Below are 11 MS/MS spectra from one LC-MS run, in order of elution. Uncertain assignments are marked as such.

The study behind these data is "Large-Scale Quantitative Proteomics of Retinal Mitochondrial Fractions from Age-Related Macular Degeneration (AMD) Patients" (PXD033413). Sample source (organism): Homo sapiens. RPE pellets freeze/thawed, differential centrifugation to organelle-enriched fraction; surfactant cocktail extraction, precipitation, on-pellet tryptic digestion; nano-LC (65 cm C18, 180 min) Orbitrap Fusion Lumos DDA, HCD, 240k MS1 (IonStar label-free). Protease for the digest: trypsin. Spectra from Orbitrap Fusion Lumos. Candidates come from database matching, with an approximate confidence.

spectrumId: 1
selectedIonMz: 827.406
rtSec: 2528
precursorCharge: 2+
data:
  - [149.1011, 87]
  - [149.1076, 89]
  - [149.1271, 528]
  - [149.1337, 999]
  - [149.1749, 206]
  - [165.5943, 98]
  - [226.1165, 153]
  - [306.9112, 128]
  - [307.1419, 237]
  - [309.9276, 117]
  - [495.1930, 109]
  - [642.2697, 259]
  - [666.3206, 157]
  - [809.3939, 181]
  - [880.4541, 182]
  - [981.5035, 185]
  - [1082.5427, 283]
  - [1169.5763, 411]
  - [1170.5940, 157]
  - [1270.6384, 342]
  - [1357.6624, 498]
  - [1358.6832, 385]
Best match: APQSTSTTTLASTMTR
Certainty: very likely, 90%
Marked peaks:
y6	666.3206
y8	880.4541
y9	981.5035
y10	1082.5427
y11	1169.5763
y12	1270.6384
y13	1357.6624

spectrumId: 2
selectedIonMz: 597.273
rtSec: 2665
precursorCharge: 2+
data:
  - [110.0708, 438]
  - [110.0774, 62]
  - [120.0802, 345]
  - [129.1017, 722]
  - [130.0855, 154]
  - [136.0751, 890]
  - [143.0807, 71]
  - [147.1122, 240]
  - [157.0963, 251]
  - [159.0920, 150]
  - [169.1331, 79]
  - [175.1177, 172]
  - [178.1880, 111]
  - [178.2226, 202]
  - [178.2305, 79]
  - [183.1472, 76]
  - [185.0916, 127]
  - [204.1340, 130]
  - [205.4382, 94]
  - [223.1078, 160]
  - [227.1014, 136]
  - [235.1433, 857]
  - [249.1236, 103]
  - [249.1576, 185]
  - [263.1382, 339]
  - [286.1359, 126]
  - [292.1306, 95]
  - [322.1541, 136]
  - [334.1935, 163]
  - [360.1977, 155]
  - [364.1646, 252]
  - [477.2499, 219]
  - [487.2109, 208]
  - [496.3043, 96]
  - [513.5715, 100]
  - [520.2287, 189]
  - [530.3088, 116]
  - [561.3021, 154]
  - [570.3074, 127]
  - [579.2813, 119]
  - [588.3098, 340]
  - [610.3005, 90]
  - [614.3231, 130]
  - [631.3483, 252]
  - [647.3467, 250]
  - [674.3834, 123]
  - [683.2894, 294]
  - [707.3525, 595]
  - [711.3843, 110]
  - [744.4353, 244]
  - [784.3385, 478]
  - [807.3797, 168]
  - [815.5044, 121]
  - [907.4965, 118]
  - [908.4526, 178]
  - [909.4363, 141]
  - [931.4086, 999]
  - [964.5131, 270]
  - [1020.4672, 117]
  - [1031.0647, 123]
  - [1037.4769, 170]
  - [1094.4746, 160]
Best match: VYFTYC(cam)GQR
Certainty: near certain, 99%
Marked peaks:
F immonium	120.0802
Y immonium	136.0751
y1	175.1177
a2	235.1433
b2	263.1382
y3	360.1977
y4	520.2287
y5	683.2894
y6	784.3385
y7	931.4086
y8	1094.4746

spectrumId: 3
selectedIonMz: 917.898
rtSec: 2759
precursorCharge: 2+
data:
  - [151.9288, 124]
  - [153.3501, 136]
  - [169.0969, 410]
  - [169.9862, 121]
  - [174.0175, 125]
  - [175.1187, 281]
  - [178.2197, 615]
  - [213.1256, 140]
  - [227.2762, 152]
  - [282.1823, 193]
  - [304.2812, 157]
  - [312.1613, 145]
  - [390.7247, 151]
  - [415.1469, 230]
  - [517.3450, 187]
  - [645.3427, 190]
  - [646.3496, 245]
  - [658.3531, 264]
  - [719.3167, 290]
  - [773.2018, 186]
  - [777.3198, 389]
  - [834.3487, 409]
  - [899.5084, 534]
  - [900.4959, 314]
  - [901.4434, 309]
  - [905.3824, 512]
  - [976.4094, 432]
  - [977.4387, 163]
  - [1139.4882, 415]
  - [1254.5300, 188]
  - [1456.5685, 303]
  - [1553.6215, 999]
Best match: APLPSDDYAADESC(cam)APR
Certainty: near certain, 99%
Marked peaks:
b2	169.0969
y1	175.1187
b3	282.1823
int. PSDD	415.1469
y6	719.3167
y14^2	777.3198
y7	834.3487
y8	905.3824
y9	976.4094
y10	1139.4882
y11	1254.5300
y13	1456.5685
y14	1553.6215

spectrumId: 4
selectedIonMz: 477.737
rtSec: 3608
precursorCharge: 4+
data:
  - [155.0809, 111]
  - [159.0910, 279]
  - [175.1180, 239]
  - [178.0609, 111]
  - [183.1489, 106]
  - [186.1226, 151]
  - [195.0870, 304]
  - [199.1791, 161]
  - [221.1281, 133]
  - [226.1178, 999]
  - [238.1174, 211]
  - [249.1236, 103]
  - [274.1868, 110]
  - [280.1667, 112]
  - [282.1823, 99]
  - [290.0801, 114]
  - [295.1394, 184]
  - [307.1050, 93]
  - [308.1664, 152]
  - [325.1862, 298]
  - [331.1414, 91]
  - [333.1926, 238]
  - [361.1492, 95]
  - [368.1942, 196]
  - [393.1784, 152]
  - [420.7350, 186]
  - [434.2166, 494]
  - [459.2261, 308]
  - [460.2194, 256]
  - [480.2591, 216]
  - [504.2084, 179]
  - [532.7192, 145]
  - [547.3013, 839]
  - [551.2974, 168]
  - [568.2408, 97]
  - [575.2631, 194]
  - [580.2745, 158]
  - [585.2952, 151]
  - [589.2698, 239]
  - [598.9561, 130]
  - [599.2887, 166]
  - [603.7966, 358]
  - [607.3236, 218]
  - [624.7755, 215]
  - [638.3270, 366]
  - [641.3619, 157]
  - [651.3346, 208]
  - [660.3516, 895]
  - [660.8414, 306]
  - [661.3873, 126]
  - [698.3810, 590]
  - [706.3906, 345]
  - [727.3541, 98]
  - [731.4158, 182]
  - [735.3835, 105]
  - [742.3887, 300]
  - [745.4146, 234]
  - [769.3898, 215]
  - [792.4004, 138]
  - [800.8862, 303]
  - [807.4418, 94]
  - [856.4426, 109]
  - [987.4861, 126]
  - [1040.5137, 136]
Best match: IGHFEFHGDHALLC(cam)VR
Certainty: near certain, 99%
Marked peaks:
y1	175.1180
y2	274.1868
b3	308.1664
b10^3	393.1784
y3	434.2166
y4	547.3013
b10^2	589.2698
y15^3	598.9561
y15^3 13C	599.2887
b11^2	624.7755
y12^2	727.3541
y6	731.4158
y13^2	800.8862
y9	1040.5137

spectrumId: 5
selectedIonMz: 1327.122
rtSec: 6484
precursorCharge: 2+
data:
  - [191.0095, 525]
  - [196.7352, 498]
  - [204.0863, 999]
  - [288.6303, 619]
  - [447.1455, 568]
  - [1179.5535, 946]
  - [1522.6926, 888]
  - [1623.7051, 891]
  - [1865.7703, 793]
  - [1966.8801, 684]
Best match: KQEDSVTELTVEDSGESLEDLMAK
Certainty: toss-up, 60%
Marked peaks:
y11	1179.5535
y14	1522.6926
y18	1966.8801

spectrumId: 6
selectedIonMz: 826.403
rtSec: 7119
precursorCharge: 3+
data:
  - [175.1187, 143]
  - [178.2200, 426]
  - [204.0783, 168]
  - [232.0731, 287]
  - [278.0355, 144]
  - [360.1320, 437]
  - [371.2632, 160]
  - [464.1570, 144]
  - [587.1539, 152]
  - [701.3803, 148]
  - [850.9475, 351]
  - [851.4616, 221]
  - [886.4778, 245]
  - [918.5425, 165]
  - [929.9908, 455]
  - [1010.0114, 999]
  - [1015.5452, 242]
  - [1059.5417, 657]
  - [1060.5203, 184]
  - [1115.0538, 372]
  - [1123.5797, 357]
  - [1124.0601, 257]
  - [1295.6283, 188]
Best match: AC(cam)QVC(cam)SAWIASGVVSDLNDLRR
Certainty: very likely, 90%
Marked peaks:
y1	175.1187
a2	204.0783
b2	232.0731
b3	360.1320
y13^2	701.3803
y15^2	850.9475
y16^2	886.4778
y17^2	929.9908
y18^2	1010.0114
y19^2	1059.5417
y20-NH3^2	1115.0538
y20^2	1123.5797

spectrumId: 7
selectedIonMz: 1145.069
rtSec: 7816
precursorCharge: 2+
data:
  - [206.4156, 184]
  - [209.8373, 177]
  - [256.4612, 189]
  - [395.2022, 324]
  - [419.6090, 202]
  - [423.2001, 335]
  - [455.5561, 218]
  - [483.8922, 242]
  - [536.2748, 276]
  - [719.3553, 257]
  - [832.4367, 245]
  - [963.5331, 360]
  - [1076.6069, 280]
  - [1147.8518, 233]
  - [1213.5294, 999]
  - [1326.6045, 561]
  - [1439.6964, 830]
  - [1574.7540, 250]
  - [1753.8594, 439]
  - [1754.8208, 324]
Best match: LGDHLNSILLGMC(cam)EDVIYAR
Certainty: very likely, 90%
Marked peaks:
a4	395.2022
b4	423.2001
b5	536.2748
b7-H2O	719.3553
b8-H2O	832.4367
b9	963.5331
b10	1076.6069
y10	1213.5294
y11	1326.6045
y12	1439.6964
y15	1753.8594

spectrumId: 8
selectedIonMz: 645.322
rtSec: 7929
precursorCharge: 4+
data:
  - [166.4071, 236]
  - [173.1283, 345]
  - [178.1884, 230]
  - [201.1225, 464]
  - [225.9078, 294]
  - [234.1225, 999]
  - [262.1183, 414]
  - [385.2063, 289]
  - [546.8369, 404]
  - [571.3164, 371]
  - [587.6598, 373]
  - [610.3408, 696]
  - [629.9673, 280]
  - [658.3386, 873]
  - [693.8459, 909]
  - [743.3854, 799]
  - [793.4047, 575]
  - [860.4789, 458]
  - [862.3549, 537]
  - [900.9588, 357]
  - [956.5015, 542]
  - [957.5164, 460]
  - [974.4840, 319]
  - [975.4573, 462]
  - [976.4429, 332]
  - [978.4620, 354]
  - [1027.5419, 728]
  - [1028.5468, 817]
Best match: VTEGPFFSEVVAYYEHIHQAVR
Certainty: very likely, 90%
Marked peaks:
a2	173.1283
b2	201.1225
y5	610.3408
y10^2	658.3386
y11^2	693.8459
y12^2	743.3854
y20^3	793.4047
y7	860.4789
y15^2	900.9588
y16^2	974.4840
b9-H2O	976.4429

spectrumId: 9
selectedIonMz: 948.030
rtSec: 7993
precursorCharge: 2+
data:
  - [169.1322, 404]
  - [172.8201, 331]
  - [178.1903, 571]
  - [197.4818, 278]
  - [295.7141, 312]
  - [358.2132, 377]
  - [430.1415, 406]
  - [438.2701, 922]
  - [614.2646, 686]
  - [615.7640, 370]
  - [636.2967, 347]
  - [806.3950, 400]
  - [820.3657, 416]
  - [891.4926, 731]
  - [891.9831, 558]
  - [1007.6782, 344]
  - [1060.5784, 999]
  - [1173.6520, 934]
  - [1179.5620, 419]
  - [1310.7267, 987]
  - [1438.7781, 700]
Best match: IPFVQHLMSVAVVEAVR
Certainty: very likely, 90%
Marked peaks:
b3	358.2132
y16^2	891.4926
y10	1060.5784
y11	1173.6520
y12	1310.7267
y13	1438.7781

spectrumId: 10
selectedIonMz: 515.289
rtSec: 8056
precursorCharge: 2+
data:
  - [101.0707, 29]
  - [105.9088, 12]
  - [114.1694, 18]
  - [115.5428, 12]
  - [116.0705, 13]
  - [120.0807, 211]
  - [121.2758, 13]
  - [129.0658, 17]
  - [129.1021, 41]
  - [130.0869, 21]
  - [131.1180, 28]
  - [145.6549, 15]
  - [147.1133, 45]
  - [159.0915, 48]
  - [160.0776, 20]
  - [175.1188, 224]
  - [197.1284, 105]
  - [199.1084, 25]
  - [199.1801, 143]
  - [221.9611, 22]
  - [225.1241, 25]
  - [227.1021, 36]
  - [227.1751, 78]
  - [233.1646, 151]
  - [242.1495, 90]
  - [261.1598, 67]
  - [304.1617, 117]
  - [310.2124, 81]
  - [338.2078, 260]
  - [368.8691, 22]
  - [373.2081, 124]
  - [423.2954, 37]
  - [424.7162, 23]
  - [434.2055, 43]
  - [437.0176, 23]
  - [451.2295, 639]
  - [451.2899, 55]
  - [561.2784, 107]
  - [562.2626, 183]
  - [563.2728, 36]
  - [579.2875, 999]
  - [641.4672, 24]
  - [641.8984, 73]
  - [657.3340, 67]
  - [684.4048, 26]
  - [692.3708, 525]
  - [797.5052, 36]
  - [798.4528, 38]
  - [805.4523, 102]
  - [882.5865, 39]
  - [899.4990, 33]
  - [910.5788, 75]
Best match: (pyro)-QLLLQFER
Certainty: near certain, 99%
Marked peaks:
Q immonium	101.0707
F immonium	120.0807
y1	175.1188
a2	197.1284
int. LL-CO	199.1801
b2	225.1241
int. LL	227.1751
int. LQ	242.1495
y2	304.1617
a3	310.2124
b3	338.2078
a4	423.2954
y3-NH3	434.2055
y3	451.2295
b4	451.2899
y4-H2O	561.2784
y4-NH3	562.2626
y4	579.2875
y5	692.3708
y6	805.4523

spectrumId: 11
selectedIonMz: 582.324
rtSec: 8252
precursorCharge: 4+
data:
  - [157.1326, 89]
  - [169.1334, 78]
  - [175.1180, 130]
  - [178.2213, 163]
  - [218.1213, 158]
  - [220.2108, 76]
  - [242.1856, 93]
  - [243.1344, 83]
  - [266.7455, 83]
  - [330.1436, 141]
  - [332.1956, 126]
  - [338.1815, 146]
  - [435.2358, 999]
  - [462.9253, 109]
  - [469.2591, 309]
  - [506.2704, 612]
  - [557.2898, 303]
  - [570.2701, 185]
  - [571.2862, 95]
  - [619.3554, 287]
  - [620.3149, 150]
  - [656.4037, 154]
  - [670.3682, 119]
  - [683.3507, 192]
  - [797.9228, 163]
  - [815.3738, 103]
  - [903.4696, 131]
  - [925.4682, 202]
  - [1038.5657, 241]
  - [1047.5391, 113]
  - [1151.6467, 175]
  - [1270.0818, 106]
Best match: TTHMVLLEIIKEEGLLAPYR
Certainty: near certain, 99%
Marked peaks:
y1	175.1180
y3^2	218.1213
int. IK	242.1856
int. LE	243.1344
y2	338.1815
y3	435.2358
y4	506.2704
b5	570.2701
y5	619.3554
b6	683.3507
b14^2	797.9228
b8	925.4682
b9	1038.5657
y9	1047.5391
b10	1151.6467